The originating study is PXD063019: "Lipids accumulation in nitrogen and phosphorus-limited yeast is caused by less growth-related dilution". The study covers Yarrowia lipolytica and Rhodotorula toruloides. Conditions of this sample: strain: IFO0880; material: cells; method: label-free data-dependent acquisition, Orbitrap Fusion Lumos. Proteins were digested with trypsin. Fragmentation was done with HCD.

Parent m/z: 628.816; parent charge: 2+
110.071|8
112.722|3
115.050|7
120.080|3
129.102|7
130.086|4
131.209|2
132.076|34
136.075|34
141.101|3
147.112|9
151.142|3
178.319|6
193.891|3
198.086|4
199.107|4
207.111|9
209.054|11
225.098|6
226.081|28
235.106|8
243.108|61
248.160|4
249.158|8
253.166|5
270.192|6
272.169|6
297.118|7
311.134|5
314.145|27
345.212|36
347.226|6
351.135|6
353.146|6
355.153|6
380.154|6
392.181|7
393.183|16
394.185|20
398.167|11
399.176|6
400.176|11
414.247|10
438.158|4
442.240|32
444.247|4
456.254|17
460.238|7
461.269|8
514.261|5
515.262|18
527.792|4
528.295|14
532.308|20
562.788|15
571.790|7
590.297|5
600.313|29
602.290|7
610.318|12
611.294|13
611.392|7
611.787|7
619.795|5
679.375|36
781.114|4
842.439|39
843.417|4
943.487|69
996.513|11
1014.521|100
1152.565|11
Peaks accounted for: 147.112 y1, 347.226 y3, 461.269 y4, 532.308 y5, 679.375 y6, 842.439 y7, 943.487 y8, 1014.521 y9, 571.790 y10 2+, 243.108 b2, 314.145 b3, 129.102 y1-H2O, 130.086 y1-NH3, 444.247 y4-NH3, 996.513 y9-H2O, 562.788 y10-H2O 2+, 225.098 b2-H2O, 226.081 b2-NH3, 297.118 b3-NH3, 398.167 b4-NH3, 120.080 Imm-F, 136.075 Imm-Y
Peptide call: NQATYFANTVK (prob. 0.99)
Molecular formula: C56H85N15O18; Cleavages seen: 9 of 10; Measured neutral mass: 1255.617 Da